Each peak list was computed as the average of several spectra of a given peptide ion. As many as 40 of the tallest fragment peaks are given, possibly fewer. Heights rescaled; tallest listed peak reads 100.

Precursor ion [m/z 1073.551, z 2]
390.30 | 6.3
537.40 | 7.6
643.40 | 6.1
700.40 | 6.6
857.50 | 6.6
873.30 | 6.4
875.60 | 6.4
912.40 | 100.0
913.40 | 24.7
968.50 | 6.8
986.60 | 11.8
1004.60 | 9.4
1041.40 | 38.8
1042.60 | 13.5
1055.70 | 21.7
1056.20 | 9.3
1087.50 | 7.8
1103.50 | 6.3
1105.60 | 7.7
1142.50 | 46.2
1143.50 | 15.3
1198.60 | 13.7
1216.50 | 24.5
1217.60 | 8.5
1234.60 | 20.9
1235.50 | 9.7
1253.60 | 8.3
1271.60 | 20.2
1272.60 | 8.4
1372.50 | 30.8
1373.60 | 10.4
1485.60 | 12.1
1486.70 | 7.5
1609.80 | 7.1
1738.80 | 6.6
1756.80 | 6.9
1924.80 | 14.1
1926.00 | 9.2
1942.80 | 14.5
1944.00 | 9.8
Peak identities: 390.30 (y4) | 537.40 (y5 +F) | 700.40 (y6 +Y) | 912.40 (y8 +PD) | 1041.40 (y9 +E) | 1142.50 (y10 +T) | 1271.60 (y11 +E) | 1372.50 (y12 +T) | 1485.60 (y13 +L) | 875.60 (b8) | 1004.60 (b9 +E) | 1105.60 (b10 +T) | 1234.60 (b11 +E) | 1609.80 (b14 +PDY) | 1756.80 (b15 +F) | 1942.80 (b17 +SV) | 1253.60 (y11-H2O) | 643.40 (b6-H2O) | 857.50 (b8-H2O) | 986.60 (b9-H2O) | 1087.50 (b10-H2O) | 1216.50 (b11-H2O) | 1738.80 (b15-H2O) | 1924.80 (b17-H2O) | 913.40 (y8 isotope) | 1042.60 (y9 isotope) | 1143.50 (y10 isotope) | 1217.60 (b11-H2O isotope) | 1235.50 (b11 isotope) | 1272.60 (y11 isotope) | 1373.60 (y12 isotope) | 1486.70 (y13 isotope) | 1926.00 (b17-H2O isotope) | 1944.00 (b17 isotope)
Likeliest peptide: LLLSSFLTETEPDYFSVGK
Match probability: 0.99
PTMs: none; Calculated mass: 2145.0882 Da; From protein: 26S proteasome regulatory subunit rpn2 (rpn2, O74762); Organism: Schizosaccharomyces pombe

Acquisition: The sample was obtained from Schizosaccharomyces pombe. Fragmentation by CID. Fragment tolerance: 0.5 m/z.